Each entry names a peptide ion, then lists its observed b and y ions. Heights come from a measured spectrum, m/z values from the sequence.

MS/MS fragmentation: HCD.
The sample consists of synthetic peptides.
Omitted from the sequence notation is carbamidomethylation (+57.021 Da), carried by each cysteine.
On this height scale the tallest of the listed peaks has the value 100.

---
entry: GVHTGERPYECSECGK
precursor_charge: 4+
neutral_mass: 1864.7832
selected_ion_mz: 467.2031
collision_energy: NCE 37
mass: [364.165, 580.240, 204.134, 499.246, 294.156, 563.767, 493.208, 147.113, 369.188, 417.714, 395.204, 740.270, 157.097, 291.138, 452.225]
height: [100, 60, 57, 46, 43, 42, 33, 27, 25, 20, 10, 10, 9, 5, 3]
ann: ["y3", "y5", "y2", "b9++", "b3", "b10++", "y4", "y1", "b7++", "b8++", "b4", "y6", "b2", "b6++", "b5"]

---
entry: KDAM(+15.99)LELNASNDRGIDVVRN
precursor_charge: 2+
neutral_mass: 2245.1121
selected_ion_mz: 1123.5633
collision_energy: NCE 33
mass: [487.299, 771.903, 772.431, 244.129, 892.966, 928.532, 289.162, 315.166, 1057.537, 602.326, 836.424, 388.230]
height: [100, 27, 26, 14, 14, 14, 11, 10, 9, 9, 6, 6]
ann: ["y4", "y14++", "y7", "b2", "y16++", "y8", "y2", "b3", "b19++", "y5", "y15++", "y3"]

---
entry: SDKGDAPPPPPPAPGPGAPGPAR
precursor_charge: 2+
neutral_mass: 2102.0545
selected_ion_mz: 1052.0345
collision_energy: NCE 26
mass: [765.415, 668.362, 1432.770, 574.247, 716.888, 1529.822, 671.299, 951.005, 1238.664, 876.469, 1335.717, 865.405, 571.309, 619.836, 503.210, 800.933, 1227.600, 768.352, 962.458, 1044.558]
height: [100, 44, 30, 26, 16, 15, 14, 13, 13, 10, 9, 9, 9, 7, 7, 7, 7, 5, 5, 5]
ann: ["y17++", "y15++", "y16", "b6", "y16++", "y17", "b7", "y21++", "y14", "y10", "y15", "b9", "y13++", "y14++", "b5", "y18++", "b13", "b8", "b10", "y12"]

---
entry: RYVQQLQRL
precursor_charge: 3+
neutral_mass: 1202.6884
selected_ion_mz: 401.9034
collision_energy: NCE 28
mass: [416.262, 419.240, 529.346, 320.172, 547.299, 657.404, 675.357, 288.203, 274.153, 265.176, 132.102, 785.463, 338.182, 536.804, 788.441, 210.124, 208.634]
height: [100, 83, 67, 62, 57, 35, 25, 15, 11, 3, 2, 2, 2, 1, 1, 1, 1]
ann: ["y3", "b3", "y4", "b2", "b4", "y5", "b5", "y2", "b4++", "y4++", "y1", "y6", "b5++", "b8++", "b6", "b3++", "y3++"]

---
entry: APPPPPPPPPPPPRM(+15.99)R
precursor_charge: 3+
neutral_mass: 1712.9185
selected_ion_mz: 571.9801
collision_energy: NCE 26
mass: [676.369, 773.422, 724.895, 169.097, 627.842, 579.316, 266.150, 363.203]
height: [100, 94, 74, 38, 30, 28, 18, 6]
ann: ["y12++", "y14++", "y13++", "b2", "y11++", "y10++", "b3", "b4"]